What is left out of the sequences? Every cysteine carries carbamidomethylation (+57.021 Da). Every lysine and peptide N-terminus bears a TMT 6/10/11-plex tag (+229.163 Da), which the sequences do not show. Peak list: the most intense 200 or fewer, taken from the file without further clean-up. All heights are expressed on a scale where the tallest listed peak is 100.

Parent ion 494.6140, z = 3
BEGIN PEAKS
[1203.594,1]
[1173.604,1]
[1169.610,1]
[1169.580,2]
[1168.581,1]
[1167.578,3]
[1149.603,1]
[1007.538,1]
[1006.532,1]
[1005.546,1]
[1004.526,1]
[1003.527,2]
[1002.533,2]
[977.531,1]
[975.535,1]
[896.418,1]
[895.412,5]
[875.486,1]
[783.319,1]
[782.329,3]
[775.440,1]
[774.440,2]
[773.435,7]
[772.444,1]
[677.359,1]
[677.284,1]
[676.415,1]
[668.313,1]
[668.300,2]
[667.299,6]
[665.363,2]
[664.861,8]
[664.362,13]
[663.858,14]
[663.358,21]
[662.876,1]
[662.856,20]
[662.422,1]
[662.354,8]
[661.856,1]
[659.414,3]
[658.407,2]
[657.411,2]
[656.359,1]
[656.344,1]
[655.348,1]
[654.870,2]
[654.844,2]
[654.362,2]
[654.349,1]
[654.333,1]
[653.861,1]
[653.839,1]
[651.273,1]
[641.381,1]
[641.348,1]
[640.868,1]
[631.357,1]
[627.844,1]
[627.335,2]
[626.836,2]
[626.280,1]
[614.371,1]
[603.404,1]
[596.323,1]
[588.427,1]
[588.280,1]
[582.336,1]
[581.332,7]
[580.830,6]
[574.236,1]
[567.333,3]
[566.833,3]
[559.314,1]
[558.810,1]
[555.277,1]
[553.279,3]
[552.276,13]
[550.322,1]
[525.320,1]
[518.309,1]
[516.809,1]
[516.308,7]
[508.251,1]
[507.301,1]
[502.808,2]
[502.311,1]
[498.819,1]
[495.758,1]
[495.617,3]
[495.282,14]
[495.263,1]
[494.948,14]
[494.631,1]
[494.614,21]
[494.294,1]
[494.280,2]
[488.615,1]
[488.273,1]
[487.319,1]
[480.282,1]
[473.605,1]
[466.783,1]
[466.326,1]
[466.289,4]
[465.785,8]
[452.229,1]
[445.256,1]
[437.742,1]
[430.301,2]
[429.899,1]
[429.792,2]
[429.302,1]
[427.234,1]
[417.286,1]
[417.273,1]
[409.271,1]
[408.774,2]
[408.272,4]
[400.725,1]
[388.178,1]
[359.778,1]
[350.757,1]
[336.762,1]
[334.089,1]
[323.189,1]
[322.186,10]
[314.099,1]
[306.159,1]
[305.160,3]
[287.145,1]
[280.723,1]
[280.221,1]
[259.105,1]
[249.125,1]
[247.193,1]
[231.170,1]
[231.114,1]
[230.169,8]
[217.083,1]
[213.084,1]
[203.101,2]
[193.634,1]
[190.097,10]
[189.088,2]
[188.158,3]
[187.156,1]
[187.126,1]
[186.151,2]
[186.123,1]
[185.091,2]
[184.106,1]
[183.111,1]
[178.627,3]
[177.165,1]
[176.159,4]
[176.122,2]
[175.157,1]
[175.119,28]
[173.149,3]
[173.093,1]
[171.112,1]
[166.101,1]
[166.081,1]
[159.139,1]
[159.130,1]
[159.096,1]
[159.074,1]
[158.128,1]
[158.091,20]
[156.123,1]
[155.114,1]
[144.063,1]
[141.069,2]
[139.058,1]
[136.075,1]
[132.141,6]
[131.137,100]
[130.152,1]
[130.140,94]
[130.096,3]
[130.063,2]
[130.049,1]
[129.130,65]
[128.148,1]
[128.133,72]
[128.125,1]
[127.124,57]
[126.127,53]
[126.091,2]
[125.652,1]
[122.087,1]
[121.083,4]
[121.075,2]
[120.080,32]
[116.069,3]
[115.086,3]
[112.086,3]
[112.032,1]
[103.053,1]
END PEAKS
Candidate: KLDDTEFR, very high
Modifications: only the fixed ones; Theoretical neutral mass: 1480.8291 Da; Intensity explained: 71%; Backbone bonds with an ion: 7 of 7; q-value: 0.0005; Protein match: RRM domain-containing protein (HaLaN_23902, A0A6A0A284); Location: 107-114; Precursor neutral mass: 1480.820 Da
Annotated peaks: 175.119 is y1 | 322.186 is y2 | 552.276 is y4 | 667.299 is y5 | 782.329 is y6 | 895.412 is y7 | 350.757 is b2 2+ | 408.272 is b3 2+ | 465.785 is b4 2+ | 516.308 is b5 2+ | 580.830 is b6 2+ | 654.362 is b7 2+ | 158.091 is y1-NH3 | 305.160 is y2-NH3 | 507.301 is b5-H2O 2+ | 488.615 is p-H2O 3+ | 494.614 is p 3+ | 189.088 is int DT-CO | 217.083 is int DT | 112.086 is Imm-R-NH3 | 120.080 is Imm-F | 230.169 is cleaved tag | 126.127 is reporter ion | 127.124 is reporter ion | 128.125 is reporter ion | 128.133 is reporter ion | 129.130 is reporter ion | 130.140 is reporter ion | 131.137 is reporter ion | 121.083 is Imm-F 13C | 122.087 is Imm-F 13C2 | 132.141 is reporter ion 13C | 159.096 is y1-NH3 13C | 176.122 is y1 13C | 231.170 is cleaved tag 13C | 323.189 is y2 13C | 408.774 is b3 2+ 13C | 409.271 is b3 2+ 13C2 | 466.289 is b4 2+ 13C | 494.948 is p 3+ 13C | 495.282 is p 3+ 13C2 | 495.617 is p 3+ 13C3 | 516.809 is b5 2+ 13C | 553.279 is y4 13C | 581.332 is b6 2+ 13C | 654.870 is b7 2+ 13C | 668.300 is y5 13C | 896.418 is y7 13C

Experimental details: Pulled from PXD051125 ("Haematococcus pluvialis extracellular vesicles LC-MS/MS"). The sample: organism: Haematococcus pluvialis; material: extracellular vesicles from culture medium; treatment: high light (350 µmol/m2/s) and sodium acetate (45 mM) stress; extract: exosome protein extraction kit, tryptic peptides; method: TMT labelling, HPLC fractionation, LC-MS/MS. The proteins had been digested by trypsin.